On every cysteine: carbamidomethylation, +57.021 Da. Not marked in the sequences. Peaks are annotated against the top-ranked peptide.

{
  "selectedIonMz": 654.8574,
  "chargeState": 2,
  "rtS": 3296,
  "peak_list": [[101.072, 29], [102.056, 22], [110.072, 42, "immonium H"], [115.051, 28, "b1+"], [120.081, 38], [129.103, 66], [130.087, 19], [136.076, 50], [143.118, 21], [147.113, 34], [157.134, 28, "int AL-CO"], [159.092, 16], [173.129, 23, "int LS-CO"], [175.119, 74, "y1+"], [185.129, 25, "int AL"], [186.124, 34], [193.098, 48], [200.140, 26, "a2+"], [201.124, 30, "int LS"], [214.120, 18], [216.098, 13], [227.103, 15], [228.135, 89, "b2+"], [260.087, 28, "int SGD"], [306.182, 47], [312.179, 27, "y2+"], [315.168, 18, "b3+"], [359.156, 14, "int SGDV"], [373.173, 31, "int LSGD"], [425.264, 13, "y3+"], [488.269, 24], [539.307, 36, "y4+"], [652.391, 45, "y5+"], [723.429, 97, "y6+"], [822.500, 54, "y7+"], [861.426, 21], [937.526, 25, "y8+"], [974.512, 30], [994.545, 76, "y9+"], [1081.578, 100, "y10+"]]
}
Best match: (+43.01)-ALSGDVALNIHR
Estimated probability: 0.99
PTMs: carbamylation on the N-terminus; Calculated monoisotopic mass: 1307.6946 Da; Error: +4.3 ppm; Intensity explained: 63%; Species: Homo sapiens; Neutral mass: 1307.700 Da; Residues whose order the peaks leave open: none

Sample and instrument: This sample is of Homo sapiens origin. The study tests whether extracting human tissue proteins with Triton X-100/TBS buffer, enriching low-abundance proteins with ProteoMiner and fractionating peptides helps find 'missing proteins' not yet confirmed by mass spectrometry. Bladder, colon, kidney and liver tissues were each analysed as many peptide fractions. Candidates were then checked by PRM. Conditions of this sample: material: liver tissue; method: LC-MS/MS, Q Exactive HF. The protease here was trypsin. The spectra were recorded with HCD fragmentation.